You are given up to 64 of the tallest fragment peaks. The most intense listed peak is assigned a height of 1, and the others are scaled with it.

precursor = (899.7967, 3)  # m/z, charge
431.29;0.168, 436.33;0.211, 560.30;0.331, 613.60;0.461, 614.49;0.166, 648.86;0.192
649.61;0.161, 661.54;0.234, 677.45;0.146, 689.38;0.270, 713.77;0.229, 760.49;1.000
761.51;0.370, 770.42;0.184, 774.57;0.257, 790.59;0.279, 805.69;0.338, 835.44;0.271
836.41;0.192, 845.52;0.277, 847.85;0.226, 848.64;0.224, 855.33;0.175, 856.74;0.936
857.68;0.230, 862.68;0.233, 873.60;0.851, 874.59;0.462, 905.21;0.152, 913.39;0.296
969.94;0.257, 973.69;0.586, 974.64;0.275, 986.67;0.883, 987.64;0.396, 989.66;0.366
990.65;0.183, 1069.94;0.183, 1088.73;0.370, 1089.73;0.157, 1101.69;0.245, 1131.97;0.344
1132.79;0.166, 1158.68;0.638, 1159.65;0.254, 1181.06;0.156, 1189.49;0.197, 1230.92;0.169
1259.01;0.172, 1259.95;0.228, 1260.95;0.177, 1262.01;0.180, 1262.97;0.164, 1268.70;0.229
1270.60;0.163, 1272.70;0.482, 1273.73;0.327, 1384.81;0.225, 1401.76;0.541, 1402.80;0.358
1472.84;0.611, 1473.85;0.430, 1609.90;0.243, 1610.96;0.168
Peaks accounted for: none made
Possible sequences: not identified
Measured neutral mass: 2696.368 Da

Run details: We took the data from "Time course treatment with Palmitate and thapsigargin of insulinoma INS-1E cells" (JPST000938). Source species: Rattus rattus. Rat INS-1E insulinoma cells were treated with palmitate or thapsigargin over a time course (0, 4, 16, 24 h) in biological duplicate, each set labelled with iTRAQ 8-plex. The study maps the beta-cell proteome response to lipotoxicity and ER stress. Sample conditions: material: INS-1E insulinoma cells; strain: INS-1E. Proteolytic enzyme: trypsin. Note that the data were acquired on LTQ Orbitrap Velos with CID fragmentation. Expect fragment mass errors of up to 0.5 m/z.